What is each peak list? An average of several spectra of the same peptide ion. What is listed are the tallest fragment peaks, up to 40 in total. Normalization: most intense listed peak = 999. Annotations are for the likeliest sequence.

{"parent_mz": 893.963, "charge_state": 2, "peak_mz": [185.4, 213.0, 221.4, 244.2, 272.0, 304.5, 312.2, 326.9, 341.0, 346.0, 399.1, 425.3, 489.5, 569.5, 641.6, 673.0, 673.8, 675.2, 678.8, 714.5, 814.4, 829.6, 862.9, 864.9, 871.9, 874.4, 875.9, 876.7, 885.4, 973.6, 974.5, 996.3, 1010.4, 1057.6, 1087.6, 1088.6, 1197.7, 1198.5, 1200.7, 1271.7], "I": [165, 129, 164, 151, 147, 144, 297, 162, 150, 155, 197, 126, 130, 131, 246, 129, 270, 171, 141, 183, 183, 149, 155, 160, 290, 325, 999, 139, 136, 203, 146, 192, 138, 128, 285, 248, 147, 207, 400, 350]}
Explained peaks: 874.4 y8, 973.6 y9, 1087.6 y10, 1200.7 y11, 1271.7 y12, 814.4 b8, 244.2 a3, 974.5 y9 iso1, 1088.6 y10 iso1
Assignment: GLTN(+0.98)EALNVTLVEAGER
Reliability: 0.90
Close rivals: none found
Mods: deamidation on N4 | Calculated mass: 1785.9109 Da | Matched intensity: 27% | From protein: Type II NADH:quinone oxidoreductase (ndh, P00393) | Residues: 203-219 | Organism: Escherichia coli | Residues the ladder does not order: G1-E5, T10-R17

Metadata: The biological material was derived from Escherichia coli. Ions fragmented via HCD. The fragment scans are low resolution (about ±0.5 m/z).